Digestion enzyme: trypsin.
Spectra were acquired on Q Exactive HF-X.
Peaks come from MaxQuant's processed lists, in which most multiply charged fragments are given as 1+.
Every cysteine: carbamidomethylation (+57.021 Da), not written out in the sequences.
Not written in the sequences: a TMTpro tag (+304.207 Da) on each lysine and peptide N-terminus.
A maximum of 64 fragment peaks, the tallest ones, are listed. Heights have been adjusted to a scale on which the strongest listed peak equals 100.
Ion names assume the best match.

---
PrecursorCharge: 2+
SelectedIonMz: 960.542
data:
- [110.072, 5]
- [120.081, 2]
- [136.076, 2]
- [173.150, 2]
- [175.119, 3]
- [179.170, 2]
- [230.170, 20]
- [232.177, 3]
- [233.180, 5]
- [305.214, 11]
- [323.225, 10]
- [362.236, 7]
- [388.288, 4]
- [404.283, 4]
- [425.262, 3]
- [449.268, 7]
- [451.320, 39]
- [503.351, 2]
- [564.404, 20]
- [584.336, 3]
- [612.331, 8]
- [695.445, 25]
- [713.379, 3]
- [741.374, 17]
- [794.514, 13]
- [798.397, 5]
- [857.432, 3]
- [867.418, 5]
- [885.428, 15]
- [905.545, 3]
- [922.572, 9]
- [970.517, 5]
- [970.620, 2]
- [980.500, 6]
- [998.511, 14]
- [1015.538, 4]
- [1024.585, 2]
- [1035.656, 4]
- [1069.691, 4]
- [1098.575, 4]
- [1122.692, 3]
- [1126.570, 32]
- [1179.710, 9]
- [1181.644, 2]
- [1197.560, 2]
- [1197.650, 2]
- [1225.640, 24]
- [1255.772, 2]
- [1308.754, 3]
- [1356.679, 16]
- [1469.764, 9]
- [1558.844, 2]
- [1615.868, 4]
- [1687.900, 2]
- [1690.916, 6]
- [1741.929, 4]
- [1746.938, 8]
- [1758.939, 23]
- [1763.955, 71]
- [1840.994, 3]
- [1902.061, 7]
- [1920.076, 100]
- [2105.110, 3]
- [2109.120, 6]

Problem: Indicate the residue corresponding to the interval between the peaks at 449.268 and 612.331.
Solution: Spacing 163.063 -> tyrosine (Y), residue mass 163.063.

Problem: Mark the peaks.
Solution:
451.320 → y1
564.404 → y2
695.445 → y3
794.514 → y4
922.572 → y5
1035.656 → y6
1122.692 → y7
1179.710 → y8
1308.754 → y9
1558.844 → y11
362.236 → b1
449.268 → b2
612.331 → b3
741.374 → b4
798.397 → b5
885.428 → b6
998.511 → b7
1126.570 → b8
1225.640 → b9
1356.679 → b10
1469.764 → b11
905.545 → y5-NH3
867.418 → b6-H2O
980.500 → b7-H2O
584.336 → a3
713.379 → a4
857.432 → a6
970.517 → a7
1098.575 → a8
1197.650 → a9
1920.076 → p
136.076 → immonium Y
305.214 → tag ion

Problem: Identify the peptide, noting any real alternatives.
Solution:
1. GSYEGSLQVMLK (very high)

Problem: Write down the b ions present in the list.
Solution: b1, b2, b3, b4, b5, b6, b7, b8, b9, b10 and b11.

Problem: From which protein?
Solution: Endoglin (ENG, A0A9F2R3E2), residues 566 to 577.

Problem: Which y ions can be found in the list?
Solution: y1, y2, y3, y4, y5, y6, y7, y8, y9 and y11.